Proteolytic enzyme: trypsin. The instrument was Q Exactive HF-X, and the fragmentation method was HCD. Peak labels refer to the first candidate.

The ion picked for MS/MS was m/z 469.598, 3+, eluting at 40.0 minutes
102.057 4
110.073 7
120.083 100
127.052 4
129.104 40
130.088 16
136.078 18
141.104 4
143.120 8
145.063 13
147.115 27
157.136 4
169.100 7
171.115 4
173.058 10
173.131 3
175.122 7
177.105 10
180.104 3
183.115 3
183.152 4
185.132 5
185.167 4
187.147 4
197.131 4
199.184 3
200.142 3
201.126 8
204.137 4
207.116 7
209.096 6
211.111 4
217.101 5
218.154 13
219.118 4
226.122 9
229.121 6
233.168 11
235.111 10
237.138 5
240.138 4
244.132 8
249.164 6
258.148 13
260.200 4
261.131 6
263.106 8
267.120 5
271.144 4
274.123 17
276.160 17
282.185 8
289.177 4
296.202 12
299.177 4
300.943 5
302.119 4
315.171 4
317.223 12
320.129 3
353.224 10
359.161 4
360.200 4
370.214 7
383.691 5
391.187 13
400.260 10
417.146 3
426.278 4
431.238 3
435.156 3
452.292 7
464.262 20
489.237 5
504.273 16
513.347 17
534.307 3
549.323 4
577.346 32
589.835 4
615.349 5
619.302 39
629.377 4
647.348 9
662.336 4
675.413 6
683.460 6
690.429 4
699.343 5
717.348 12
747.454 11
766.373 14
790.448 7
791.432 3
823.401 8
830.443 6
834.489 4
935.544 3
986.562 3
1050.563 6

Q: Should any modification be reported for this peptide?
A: Affirmative: oxidation on M10.

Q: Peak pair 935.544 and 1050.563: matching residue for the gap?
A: The two peaks differ by 115.019; this matches aspartate (D), residue mass 115.027.

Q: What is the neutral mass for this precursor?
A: By the relation M = (m/z − 1.00728) × 3, M is 1405.772 Da.

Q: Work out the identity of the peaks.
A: 129.104 y1-H2O | 130.088 y1-NH3 | 147.115 y1 | 200.142 y2-H2O | 201.126 a2 | 211.111 b2-H2O | 218.154 y2 | 229.121 b2 | 240.138 SGL-H2O internal | 258.148 SGL internal | 289.177 y5^2 | 317.223 y3 | 359.161 DKD internal | 360.200 LM(ox)V internal | 400.260 y4-CH4SO | 431.238 GLLM(ox) internal | 464.262 y4 | 513.347 y5-CH4SO | 577.346 y5 | 589.835 y11^2 | 615.349 y12-CH4SO^2 | 647.348 y12^2 | 683.460 y7-CH4SO | 690.429 y6 | 699.343 b7-H2O | 717.348 b7 | 747.454 y7 | 830.443 b8 | 834.489 y8 | 935.544 y9 | 986.562 y10-CH4SO | 1050.563 y10

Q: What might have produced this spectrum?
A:
1. IDKDTSGLLM(ox)VAK [0.99]

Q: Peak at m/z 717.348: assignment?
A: mz=717.348; ion=b7; description=the first 7 residues (IDKDTSG), charge 1+